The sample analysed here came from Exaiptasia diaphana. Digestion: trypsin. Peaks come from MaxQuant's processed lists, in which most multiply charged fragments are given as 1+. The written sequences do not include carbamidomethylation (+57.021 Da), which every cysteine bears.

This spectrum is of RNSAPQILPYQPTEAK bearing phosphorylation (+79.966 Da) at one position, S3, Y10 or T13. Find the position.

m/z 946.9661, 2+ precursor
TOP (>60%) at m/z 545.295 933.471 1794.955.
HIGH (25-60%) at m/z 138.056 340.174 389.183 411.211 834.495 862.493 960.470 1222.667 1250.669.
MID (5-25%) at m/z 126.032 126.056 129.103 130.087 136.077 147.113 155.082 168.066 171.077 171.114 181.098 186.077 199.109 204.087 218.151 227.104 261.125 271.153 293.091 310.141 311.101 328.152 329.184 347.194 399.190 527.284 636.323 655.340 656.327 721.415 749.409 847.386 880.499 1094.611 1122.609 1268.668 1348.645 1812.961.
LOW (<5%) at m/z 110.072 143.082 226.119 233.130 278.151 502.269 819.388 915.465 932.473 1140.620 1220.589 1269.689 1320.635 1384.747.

Fits S3, not Y10: b7 at 847.386, y8 at 933.471 and b8 at 960.470. It is S3, and not T13, that fits y5 at 545.295, y8 at 933.471 and b8 at 960.470. Modified at S3: RNS[+79.9663]APQILPYQPTEAK.

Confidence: 99%
Explained peaks: 129.10 = y1-18, 130.09 = y1-17, 136.08 = Imm-Y, 147.11 = y1, 171.11 = PT-28 internal, 181.10 = PT-18 internal, 199.11 = PT internal, 218.15 = y2, 226.12 = PQ internal, 233.13 = PY-28 internal, 261.13 = PY internal, 271.15 = b2, 310.14 = PTE-18 internal, 328.15 = PTE internal, 329.18 = y3-18, 340.17 = b3-98, 347.19 = y3, 389.18 = PYQ internal, 399.19 = PTEA internal, 411.21 = b4-98, 502.27 = LPYQ internal, 527.28 = y5-18, 545.30 = y5, 636.32 = b6-98, 655.34 = y6-18, 656.33 = y6-17, 749.41 = b7-98, 819.39 = y7-17, 847.39 = b7, 862.49 = b8-98, 915.47 = y8-18, 932.47 = a8, 933.47 = y8, 960.47 = b8, 1122.61 = b10-98, 1220.59 = b10, 1250.67 = b11-98, 1269.69 = y11-18, 1320.64 = a11, 1348.65 = b11, 1384.75 = y12